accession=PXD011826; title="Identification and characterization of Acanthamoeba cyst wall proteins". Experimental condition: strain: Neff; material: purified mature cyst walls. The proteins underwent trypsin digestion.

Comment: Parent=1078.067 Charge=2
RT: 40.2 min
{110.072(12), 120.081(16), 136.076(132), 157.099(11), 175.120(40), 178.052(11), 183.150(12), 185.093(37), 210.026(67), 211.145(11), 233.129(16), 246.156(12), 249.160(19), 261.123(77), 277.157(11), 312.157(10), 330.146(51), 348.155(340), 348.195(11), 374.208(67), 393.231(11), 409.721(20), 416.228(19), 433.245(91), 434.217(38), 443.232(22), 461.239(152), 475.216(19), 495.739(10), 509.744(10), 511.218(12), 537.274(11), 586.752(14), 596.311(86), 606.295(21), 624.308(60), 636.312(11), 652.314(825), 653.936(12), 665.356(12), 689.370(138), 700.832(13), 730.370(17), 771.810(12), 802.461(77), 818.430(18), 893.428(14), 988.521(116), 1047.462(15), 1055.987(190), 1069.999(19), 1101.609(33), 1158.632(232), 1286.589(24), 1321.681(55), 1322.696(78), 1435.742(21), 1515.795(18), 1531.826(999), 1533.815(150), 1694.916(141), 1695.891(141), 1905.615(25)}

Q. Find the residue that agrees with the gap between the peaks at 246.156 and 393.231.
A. The peaks are 147.075 apart, matching phenylalanine (F) with residue mass 147.068.

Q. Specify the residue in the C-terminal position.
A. R, that is, arginine.

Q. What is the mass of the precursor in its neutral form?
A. 2154.119 Da, calculated as (m/z − 1.00728) × 2.

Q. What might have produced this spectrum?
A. SPYIYPLYGLGELPQAFAR (confidence 99%)

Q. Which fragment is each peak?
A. 120.081 = Imm-F, 136.076 = Imm-Y, 157.099 = a2, 175.120 = y1, 183.150 = internal-PL-CO, 185.093 = b2, 211.145 = internal-PL, 233.129 = internal-PY-CO, 246.156 = y2, 249.160 = internal-YI-CO, 261.123 = internal-PY, 277.157 = internal-YI, 330.146 = b3-H2O, 348.155 = b3, 374.208 = internal-PYI, 393.231 = y3, 433.245 = a4, 443.232 = b4-H2O, 461.239 = b4, 537.274 = internal-PYIY, 596.311 = a5, 606.295 = b5-H2O, 624.308 = b5, 689.370 = y6, 802.461 = y7, 988.521 = y9, 1101.609 = y10, 1158.632 = y11, 1321.681 = y12, 1531.826 = y14, 1694.916 = y15

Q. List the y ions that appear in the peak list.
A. y1, y2, y3, y6, y7, y9, y10, y11, y12, y14 and y15.

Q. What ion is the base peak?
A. m/z 1531.826 is due to y14, that is, the last 14 residues (PLYGLGELPQAFAR), charge 1+.

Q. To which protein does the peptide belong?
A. Rab GDP dissociation inhibitor (ACA1_058790, L8GXB4), residues 199 to 217.